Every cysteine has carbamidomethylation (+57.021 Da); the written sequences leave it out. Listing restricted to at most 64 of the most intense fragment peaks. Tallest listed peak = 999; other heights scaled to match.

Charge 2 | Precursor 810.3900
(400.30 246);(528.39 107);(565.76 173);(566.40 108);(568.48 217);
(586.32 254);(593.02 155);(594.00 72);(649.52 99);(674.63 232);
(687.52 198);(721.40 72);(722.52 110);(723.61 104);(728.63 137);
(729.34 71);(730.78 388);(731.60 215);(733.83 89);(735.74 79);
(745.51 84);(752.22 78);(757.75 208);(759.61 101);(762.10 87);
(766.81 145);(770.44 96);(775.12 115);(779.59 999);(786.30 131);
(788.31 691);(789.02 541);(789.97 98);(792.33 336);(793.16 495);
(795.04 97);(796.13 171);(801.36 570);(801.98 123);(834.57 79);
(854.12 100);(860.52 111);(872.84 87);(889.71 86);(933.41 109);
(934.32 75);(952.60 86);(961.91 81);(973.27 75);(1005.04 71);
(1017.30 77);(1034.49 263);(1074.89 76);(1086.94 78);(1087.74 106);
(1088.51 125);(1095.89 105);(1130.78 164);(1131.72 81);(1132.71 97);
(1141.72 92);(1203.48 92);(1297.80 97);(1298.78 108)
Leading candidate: none found

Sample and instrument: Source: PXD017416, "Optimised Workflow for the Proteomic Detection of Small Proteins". organism=Bacillus subtilis subsp. subtilis str. 168. Sample conditions: strain: 168 trp+; material: cells; extract: Lys-C digest; method: LTQ Orbitrap Elite, CID. Fragmentation was done with CID. Expect fragment mass errors of up to 0.5 m/z.